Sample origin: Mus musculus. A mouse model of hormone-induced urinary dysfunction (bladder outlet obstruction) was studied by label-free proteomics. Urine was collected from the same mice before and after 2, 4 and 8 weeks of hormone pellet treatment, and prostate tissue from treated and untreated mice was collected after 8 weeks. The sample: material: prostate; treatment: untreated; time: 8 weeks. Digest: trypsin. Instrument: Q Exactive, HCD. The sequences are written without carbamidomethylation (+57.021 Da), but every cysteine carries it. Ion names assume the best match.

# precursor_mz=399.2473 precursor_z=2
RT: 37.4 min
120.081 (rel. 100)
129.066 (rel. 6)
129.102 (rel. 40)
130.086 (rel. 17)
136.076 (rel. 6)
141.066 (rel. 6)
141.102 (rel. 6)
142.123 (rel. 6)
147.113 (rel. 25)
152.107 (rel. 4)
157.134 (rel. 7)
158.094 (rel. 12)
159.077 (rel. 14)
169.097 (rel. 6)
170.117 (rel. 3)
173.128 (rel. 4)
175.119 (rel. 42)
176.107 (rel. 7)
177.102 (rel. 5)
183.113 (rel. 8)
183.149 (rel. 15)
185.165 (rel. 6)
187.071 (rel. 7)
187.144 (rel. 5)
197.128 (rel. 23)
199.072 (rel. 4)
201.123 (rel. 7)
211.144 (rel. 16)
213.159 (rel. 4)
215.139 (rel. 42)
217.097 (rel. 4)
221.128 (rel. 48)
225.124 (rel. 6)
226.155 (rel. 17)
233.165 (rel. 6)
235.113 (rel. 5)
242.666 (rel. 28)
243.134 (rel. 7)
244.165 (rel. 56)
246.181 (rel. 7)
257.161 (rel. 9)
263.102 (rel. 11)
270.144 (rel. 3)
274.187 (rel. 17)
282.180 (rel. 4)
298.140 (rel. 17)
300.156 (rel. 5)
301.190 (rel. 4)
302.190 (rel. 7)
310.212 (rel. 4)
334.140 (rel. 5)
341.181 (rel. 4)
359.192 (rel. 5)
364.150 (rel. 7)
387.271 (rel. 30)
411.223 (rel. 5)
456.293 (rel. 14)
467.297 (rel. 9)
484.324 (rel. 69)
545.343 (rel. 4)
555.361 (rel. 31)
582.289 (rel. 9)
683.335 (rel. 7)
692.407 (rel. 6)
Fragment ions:
175.12  y1
274.19  y2
387.27  y3
484.32  y4
242.67  y4^2+
555.36  y5
243.13  b2
411.22  b4
158.09  y1-17
257.16  y2-17
467.30  y4-17
225.12  b2-18
215.14  a2
282.18  internal LAP
310.21  internal PLV
Best match: ELAPLVR
Certainty: 99%
Molecular formula: C36H64N10O10
Calculated monoisotopic mass: 796.4807 Da
Cleavages seen: 5 of 6